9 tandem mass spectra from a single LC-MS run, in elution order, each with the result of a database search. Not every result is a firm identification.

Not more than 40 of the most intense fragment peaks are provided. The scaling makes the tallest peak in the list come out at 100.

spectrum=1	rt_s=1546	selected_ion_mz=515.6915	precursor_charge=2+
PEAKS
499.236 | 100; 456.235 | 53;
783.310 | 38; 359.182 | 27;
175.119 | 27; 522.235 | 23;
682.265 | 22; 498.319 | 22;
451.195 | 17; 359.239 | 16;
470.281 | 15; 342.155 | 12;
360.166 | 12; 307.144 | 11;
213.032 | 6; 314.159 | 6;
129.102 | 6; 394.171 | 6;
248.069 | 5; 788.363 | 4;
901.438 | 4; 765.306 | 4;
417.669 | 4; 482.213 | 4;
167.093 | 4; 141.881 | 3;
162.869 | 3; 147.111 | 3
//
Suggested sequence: SC(cam)TC(cam)AGSC(cam)K [0.99]
Chemical formula: C36H63N13O16S3 | Monoisotopic mass: 1029.3678 Da | Matched intensity: 30% | Observed mass: 1029.368 Da | Specificity: one end was not made by the enzyme | Order not shown by the fragments: S1-C2
Annotated peaks: y1-H2O at 129.102; y1 at 147.111; b2 at 248.069; y2 at 307.144; y3 at 394.171; y4 at 451.195; y5 at 522.235; y6 at 682.265; y7-H2O at 765.306; y7 at 783.310

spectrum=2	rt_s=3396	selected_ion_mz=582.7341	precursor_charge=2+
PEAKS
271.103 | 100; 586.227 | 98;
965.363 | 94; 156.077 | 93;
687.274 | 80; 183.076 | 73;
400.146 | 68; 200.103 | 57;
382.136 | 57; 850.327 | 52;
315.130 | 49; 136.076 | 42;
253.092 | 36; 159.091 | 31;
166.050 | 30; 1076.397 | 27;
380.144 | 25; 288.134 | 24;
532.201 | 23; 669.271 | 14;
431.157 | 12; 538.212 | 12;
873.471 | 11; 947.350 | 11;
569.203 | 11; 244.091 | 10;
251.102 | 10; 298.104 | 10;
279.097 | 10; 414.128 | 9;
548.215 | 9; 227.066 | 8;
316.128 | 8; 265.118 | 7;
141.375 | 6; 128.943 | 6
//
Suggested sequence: AQDYTWEDH [0.99]
Chemical formula: C51H65N13O19 | Monoisotopic mass: 1163.4520 Da | Matched intensity: 87% | Species: Homo sapiens | Observed mass: 1163.454 Da | Specificity: one end was not made by the enzyme | Order not shown by the fragments: A1-Q2
Annotated peaks: Y immonium at 136.076; y1 at 156.077; W immonium at 159.091; b2-NH3 at 183.076; b2 at 200.103; QD internal at 244.091; DY-CO internal at 251.102; y2-H2O at 253.092; YT internal at 265.118; y2 at 271.103; DY internal at 279.097; TW internal at 288.134; b3-NH3 at 298.104; b3 at 315.130; WE internal at 316.128; DYT internal at 380.144; y3-H2O at 382.136; y3 at 400.146; WED internal at 431.157; TWED internal at 532.201; y8-H2O²⁺ at 538.212; y4 at 586.227; y5 at 687.274; y7-H2O at 947.350; y7 at 965.363; y8-NH3 at 1076.397

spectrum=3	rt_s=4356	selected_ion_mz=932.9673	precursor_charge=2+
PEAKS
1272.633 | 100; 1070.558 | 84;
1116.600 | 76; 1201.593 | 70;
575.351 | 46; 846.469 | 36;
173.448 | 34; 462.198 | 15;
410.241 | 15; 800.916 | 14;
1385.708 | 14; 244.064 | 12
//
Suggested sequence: TYNTIAMHSGVDTSVLR [0.90]
Chemical formula: C79H129N23O27S | Monoisotopic mass: 1863.9149 Da | Matched intensity: 73% | Species: Homo sapiens | Observed mass: 1863.920 Da | Specificity: one end was not made by the enzyme | Order not shown by the fragments: T1-Y2, N3-T4, H8-S9, G10-D12, T13-R17
Annotated peaks: b4-H2O at 462.198; y5 at 575.351; y15²⁺ at 800.916; y8 at 846.469; y10 at 1070.558; y11 at 1201.593; y12 at 1272.633; y13 at 1385.708

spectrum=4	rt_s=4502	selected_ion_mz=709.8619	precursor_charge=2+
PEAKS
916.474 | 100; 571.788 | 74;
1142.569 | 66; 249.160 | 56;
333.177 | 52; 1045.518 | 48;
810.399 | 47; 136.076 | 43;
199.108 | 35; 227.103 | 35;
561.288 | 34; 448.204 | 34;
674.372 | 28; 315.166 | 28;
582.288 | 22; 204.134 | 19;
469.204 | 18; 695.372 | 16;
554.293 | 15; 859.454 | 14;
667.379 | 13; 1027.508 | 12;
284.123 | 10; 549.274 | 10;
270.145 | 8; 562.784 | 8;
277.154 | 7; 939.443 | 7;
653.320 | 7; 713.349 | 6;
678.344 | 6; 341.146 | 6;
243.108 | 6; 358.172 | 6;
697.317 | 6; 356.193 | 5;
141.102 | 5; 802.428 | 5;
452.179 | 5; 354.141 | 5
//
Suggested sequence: LYPEGGQLLDEK(cam) [0.70]; else LYPEGGQLLDE(cam)K [0.05]
Positional isomers that this scan does not fully resolve.
Observed mass: 1417.709 Da
Annotated peaks for the first candidate: Y immonium at 136.076; PE-CO internal at 199.108; y1 at 204.134; PE internal at 227.103; GGQ internal at 243.108; a2 at 249.160; b2 at 277.154; PEG internal at 284.123; y2-H2O at 315.166; y2 at 333.177; PEGG internal at 341.146; b3-H2O at 356.193; y3 at 448.204; PEGGQ internal at 469.204; y4 at 561.288; y10-H2O²⁺ at 562.784; y10²⁺ at 571.788; PEGGQL internal at 582.288; y11²⁺ at 653.320; y5 at 674.372; y6 at 802.428; y7 at 859.454; y8 at 916.474; y9-H2O at 1027.508; y9 at 1045.518; y10 at 1142.569

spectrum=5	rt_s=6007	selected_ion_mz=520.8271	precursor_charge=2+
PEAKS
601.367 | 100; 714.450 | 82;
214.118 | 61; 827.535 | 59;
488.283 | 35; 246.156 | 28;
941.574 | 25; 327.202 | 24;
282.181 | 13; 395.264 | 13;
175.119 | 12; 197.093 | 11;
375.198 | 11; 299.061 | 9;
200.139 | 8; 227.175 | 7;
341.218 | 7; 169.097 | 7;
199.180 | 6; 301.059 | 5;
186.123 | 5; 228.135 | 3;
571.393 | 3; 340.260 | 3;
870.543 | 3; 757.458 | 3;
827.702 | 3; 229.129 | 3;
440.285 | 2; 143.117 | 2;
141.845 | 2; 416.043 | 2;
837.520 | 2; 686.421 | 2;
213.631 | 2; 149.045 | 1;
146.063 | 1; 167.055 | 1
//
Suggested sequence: VNLLLIEAR [0.50]; else VNLLLLEAR [0.50]
Mass alone cannot separate the I and L versions.
Observed mass: 1039.640 Da
Annotated peaks for the first candidate: y1 at 175.119; a2 at 186.123; b2-NH3 at 197.093; LL-CO internal at 199.180; NL-CO internal at 200.139; b2 at 214.118; LL internal at 227.175; NL internal at 228.135; y2-NH3 at 229.129; y2 at 246.156; b3 at 327.202; LLL internal at 340.260; NLL internal at 341.218; y3 at 375.198; b4 at 440.285; y4 at 488.283; y5 at 601.367; y6 at 714.450; y7 at 827.535; y8 at 941.574

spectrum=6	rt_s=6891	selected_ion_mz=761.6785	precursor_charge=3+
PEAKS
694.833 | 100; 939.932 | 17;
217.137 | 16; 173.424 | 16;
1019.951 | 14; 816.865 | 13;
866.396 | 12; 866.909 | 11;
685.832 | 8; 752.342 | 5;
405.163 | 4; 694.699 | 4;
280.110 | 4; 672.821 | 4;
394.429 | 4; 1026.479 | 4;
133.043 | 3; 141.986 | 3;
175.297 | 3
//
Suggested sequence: MLC(cam)FVEDPTFGYEDFTRR [0.90]
Chemical formula: C102H147N25O31S2 | Monoisotopic mass: 2282.0136 Da | Matched intensity: 80% | Species: Homo sapiens | Observed mass: 2282.014 Da | Specificity: one end was not made by the enzyme | Order not shown by the fragments: M1-L2, P8-R18
Annotated peaks: C(cam) immonium at 133.043; a2 at 217.137; b3 at 405.163; y11-H2O²⁺ at 685.832; y11²⁺ at 694.833; y12²⁺ at 752.342; y13²⁺ at 816.865; y14²⁺ at 866.396; y15²⁺ at 939.932; y16²⁺ at 1019.951; y8-NH3 at 1026.479

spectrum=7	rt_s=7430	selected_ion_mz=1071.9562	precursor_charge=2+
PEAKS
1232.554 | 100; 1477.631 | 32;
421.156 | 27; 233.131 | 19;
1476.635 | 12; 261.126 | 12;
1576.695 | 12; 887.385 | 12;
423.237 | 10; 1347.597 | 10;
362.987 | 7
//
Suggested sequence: M(ox)LC(cam)FVEDPTFGYEDFTR [0.90]
Chemical formula: C96H135N21O31S2 | Monoisotopic mass: 2141.9074 Da | Matched intensity: 80% | Species: Homo sapiens | Observed mass: 2141.898 Da | Specificity: one end was not made by the enzyme | Order not shown by the fragments: M1-L2, F4-E6, P8-F10, G11-Y12, E13-D14, F15-R17
Annotated peaks: a2 at 233.131; b2 at 261.126; b3 at 421.156; y3 at 423.237; y7 at 887.385; y10 at 1232.554; y11 at 1347.597; b12 at 1476.635

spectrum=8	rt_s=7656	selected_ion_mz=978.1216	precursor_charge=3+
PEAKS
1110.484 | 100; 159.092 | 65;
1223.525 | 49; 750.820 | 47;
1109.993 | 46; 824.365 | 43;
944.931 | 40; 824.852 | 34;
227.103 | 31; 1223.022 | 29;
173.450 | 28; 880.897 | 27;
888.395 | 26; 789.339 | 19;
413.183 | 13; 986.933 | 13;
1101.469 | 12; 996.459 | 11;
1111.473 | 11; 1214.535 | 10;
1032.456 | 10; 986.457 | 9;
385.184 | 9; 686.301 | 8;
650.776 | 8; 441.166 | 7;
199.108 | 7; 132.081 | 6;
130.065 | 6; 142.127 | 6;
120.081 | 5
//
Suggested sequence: HQC(cam)SYLVGSHMAEFLQTGGDPEWLLG [0.90]
Chemical formula: C130H190N34O40S2 | Monoisotopic mass: 2931.3320 Da | Matched intensity: 70% | Species: Homo sapiens | Observed mass: 2931.343 Da | Specificity: one end was not made by the enzyme | Order not shown by the fragments: H1-L6, G8-S9, H10-M11, T17-D20, P21-E22, W23-G26
Annotated peaks: F immonium at 120.081; W immonium at 159.092; PE-CO internal at 199.108; PE internal at 227.103; PEW internal at 413.183; b11²⁺ at 650.776; b12²⁺ at 686.301; b13²⁺ at 750.820; b6 at 789.339; b14²⁺ at 824.365; b15²⁺ at 880.897; b7 at 888.395; b16²⁺ at 944.931; b17-H2O²⁺ at 986.457; b17-NH3²⁺ at 986.933; b9 at 1032.456; b20-NH3²⁺ at 1101.469; b20²⁺ at 1109.993; b22-NH3²⁺ at 1214.535; b22²⁺ at 1223.022; b22²⁺+i at 1223.525

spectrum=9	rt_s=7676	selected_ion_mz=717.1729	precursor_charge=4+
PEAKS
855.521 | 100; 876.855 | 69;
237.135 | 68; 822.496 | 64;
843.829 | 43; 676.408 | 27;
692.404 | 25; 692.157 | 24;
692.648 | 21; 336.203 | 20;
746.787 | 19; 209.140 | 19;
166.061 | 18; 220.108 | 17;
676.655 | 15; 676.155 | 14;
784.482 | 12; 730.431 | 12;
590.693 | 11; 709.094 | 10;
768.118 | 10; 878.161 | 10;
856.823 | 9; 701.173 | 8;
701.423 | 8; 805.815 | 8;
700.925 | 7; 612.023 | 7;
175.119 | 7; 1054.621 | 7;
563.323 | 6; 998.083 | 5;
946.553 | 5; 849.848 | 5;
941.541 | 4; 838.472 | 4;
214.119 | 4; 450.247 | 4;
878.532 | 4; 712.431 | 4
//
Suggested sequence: VHVNLLLLEARM(ox)QAALLYALRAITR as its M+1 isotope [0.90]
Chemical formula: C129H222N38O33S | Monoisotopic mass: 2863.6582 Da | Matched intensity: 51% | Species: Homo sapiens | Observed mass: 2864.662 Da (M+1 peak) | Order not shown by the fragments: L7-E9, A10-A15, L16-T24
Annotated peaks: y1 at 175.119; a2 at 209.140; VN internal at 214.119; b2 at 237.135; b3 at 336.203; b4 at 450.247; b5 at 563.323; y16³⁺ at 612.023; b6 at 676.408; y24⁴⁺ at 692.157; y24⁴⁺+i at 692.404; prec-CH4SO⁴⁺ at 700.925; prec-CH4SO⁴⁺+i at 701.173; prec-CH4SO⁴⁺+2i at 701.423; y20³⁺ at 768.118; y21³⁺ at 805.815; b15²⁺ at 838.472; y22³⁺ at 843.829; y23³⁺ at 876.855; y8-NH3 at 946.553

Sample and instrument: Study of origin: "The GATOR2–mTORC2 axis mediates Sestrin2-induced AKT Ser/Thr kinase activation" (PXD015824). The sample analysed here came from Homo sapiens. Recorded for this sample: strain: HepG2; material: cell lysate; extract: anti-Flag pull-down; time: 24 h after adenovirus. Proteins were digested with trypsin. The fragmentation method was HCD, and the measurements were made on Orbitrap Fusion.